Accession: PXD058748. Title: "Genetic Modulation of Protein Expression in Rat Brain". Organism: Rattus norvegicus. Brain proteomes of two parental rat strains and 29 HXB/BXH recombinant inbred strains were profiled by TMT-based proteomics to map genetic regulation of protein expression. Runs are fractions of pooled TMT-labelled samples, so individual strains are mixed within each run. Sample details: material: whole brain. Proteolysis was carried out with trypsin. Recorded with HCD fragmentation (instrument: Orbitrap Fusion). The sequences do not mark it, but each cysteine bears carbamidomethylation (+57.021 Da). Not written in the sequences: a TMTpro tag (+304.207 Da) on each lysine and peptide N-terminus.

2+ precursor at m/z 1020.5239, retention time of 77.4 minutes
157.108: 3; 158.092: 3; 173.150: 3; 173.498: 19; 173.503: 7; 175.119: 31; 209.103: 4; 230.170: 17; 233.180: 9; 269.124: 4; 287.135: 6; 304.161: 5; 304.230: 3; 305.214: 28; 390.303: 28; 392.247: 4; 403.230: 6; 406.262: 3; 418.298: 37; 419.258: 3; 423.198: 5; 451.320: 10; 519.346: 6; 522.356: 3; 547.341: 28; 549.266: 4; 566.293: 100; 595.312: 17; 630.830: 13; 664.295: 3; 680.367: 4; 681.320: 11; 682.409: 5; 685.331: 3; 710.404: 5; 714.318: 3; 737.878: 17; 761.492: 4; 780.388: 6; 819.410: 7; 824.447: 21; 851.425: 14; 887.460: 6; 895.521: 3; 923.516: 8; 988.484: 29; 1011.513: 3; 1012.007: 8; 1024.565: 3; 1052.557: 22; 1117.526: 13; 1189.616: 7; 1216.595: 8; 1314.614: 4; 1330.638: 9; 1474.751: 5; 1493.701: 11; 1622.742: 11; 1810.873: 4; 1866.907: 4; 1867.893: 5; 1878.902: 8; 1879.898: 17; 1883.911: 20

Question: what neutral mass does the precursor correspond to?
Computed: 2039.033 Da. Method: (m/z − 1.00728) × 2.

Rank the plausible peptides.
#1 IEYNVEHAVDYVER (99%)

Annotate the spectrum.
566.293 y(4)
418.298 b(1)
175.119 y(1)
988.484 y(8)
390.303 a(1)
547.341 b(2)
305.214 tag ion
1052.557 b(6)
824.447 b(4)
737.878 b(10)²⁺
595.312 b(7)²⁺
851.425 y(7)
1117.526 y(9)
630.830 b(8)²⁺
1493.701 y(12)
1622.742 y(13)
681.320 y(5)
1330.638 y(11)
1216.595 y(10)
923.516 b(5)
1012.007 prec-NH3²⁺
1189.616 b(7)
819.410 b(11)²⁺
287.135 y(2)-NH3
403.230 y(3)
519.346 a(2)
780.388 y(6)
682.409 a(3)
304.161 y(2)
423.198 internal HAVD
710.404 b(3)
1474.751 b(10)
209.103 internal HA
549.266 y(4)-NH3
680.367 b(9)²⁺
157.108 y(1)-H2O
1011.513 prec-H2O²⁺
895.521 a(5)
158.092 y(1)-NH3
1024.565 a(6)
664.295 y(5)-NH3

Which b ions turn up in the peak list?
b1, b2, b3, b4, b5, b6, b7, b8, b9, b10 and b11.

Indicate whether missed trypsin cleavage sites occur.
No site was missed.

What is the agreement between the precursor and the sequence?
The m/z should be 1020.5215 in theory, so the error is +2.3 ppm.

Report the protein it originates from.
Syntaxin-1A (Stx1a, P32851), residues 233 to 246.